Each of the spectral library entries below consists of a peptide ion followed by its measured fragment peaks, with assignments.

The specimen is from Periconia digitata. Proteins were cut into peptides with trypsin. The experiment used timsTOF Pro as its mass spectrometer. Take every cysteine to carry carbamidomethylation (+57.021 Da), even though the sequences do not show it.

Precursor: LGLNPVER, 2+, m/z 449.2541
1. 122.918 1.03
2. 269.116 1.15
3. 285.149 1.17
4. 287.009 1.05
5. 296.192 1.04
6. 320.164 1.45
7. 353.218 4.94
8. 356.667 1.84
9. 372.807 1.37
10. 386.215 1.13
11. 398.238 1.42 b4
12. 403.224 2.56 y3
13. 423.187 2.22
14. 483.253 1.80 y4-NH3
15. 500.276 57.76 y4
16. 508.237 1.13
17. 549.350 1.54
18. 555.283 1.12
19. 564.343 1.27
20. 571.284 1.71
21. 580.300 1.50
22. 597.314 5.04
23. 610.314 1.89
24. 614.322 72.22 y5
25. 625.297 4.22
26. 675.342 1.03
27. 682.355 3.63
28. 685.372 2.54
29. 727.406 22.36 y6
30. 738.368 1.67
31. 740.184 1.04
32. 767.402 1.51 y7-NH3
33. 781.442 1.65
34. 783.432 1.20
35. 784.424 100.00 y7
36. 826.375 1.21
Certainty: 0.99

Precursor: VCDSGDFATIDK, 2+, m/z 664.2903
1. 257.118 4.80
2. 260.101 3.15 b2
3. 343.210 4.48
4. 354.204 2.87
5. 370.238 3.41
6. 457.298 3.64
7. 463.228 2.77
8. 477.257 4.75
9. 479.778 5.66
10. 517.297 3.08
11. 523.277 2.84
12. 537.273 6.35
13. 547.301 5.02 y5
14. 561.285 5.97
15. 564.721 3.34
16. 579.240 3.77
17. 581.334 3.55
18. 591.328 3.48
19. 594.296 7.03
20. 597.740 5.38
21. 600.339 3.27
22. 614.340 3.17
23. 619.248 8.97
24. 619.347 3.38
25. 634.210 3.17 b6
26. 642.285 4.21
27. 650.827 3.31
28. 658.410 3.72
29. 660.230 4.16
30. 677.281 4.07
31. 728.377 4.65
32. 735.243 2.82
33. 741.410 5.51
34. 753.232 3.98
35. 781.276 4.47 b7
36. 788.315 2.79
37. 789.445 8.15
38. 809.397 2.96 y7
39. 859.481 8.41
40. 867.418 11.13
41. 913.520 15.20
42. 922.380 4.50
43. 953.451 12.41 y9
44. 955.372 4.76
45. 956.532 24.27
46. 957.539 83.01
47. 1048.409 4.45
48. 1066.402 7.42
49. 1068.477 49.05 y10
50. 1069.629 4.64
51. 1073.554 7.57
52. 1099.606 3.30
53. 1196.480 3.34
54. 1210.485 3.20 y11-H2O
55. 1211.488 16.06 y11-NH3
56. 1228.496 3.28 y11
57. 1229.508 33.45
58. 1289.654 5.06
59. 1309.708 14.26
60. 1312.656 4.05
61. 1327.595 100.00
62. 1437.586 3.09
63. 1913.405 6.71
64. 1914.790 3.61
Certainty: 0.99

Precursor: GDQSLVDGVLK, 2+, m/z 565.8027
1. 244.100 1.42
2. 260.193 3.61 y2
3. 272.118 2.86
4. 301.111 2.36 b3
5. 325.110 2.63
6. 331.120 1.44 DQS internal
7. 342.139 1.86
8. 343.119 4.28
9. 352.122 1.90
10. 355.161 2.53
11. 359.259 1.53 y3
12. 369.176 1.69
13. 370.135 5.92 b4-H2O
14. 388.144 9.20 b4
15. 411.232 3.23
16. 416.285 6.14 y4
17. 448.185 2.41
18. 454.230 1.85
19. 455.223 6.10
20. 456.278 1.96
21. 466.189 4.38
22. 467.248 1.44
23. 468.193 1.71
24. 473.231 3.71 a5
25. 483.215 7.96 b5-H2O
26. 484.272 4.68
27. 501.228 3.62 b5
28. 507.274 2.56
29. 519.774 1.45
30. 526.250 1.56
31. 528.290 1.93 y10-H2O++
32. 531.309 33.15 y5
33. 537.283 3.55
34. 543.293 7.97
35. 548.288 2.01
36. 555.271 1.92
37. 571.307 3.95
38. 583.269 2.59 b6-NH3
39. 597.356 1.69
40. 630.377 91.46 y6
41. 640.355 2.40
42. 651.330 1.52
43. 675.256 2.19
44. 682.336 2.43
45. 725.456 1.58 y7-H2O
46. 743.462 59.96 y7
47. 754.324 2.08 b8-H2O
48. 800.401 2.22
49. 812.487 6.78 y8-H2O
50. 814.409 1.45
51. 830.495 100.00 y8
52. 832.416 3.81
53. 854.406 1.75
54. 877.352 1.46
55. 923.518 8.00
56. 931.477 1.75
57. 940.542 33.37 y9-H2O
58. 941.524 18.95 y9-NH3
59. 949.480 2.32
60. 958.557 19.27 y9
61. 1053.556 2.07
62. 1096.556 6.32
63. 1112.580 20.04
64. 1660.908 3.45
Certainty: 0.99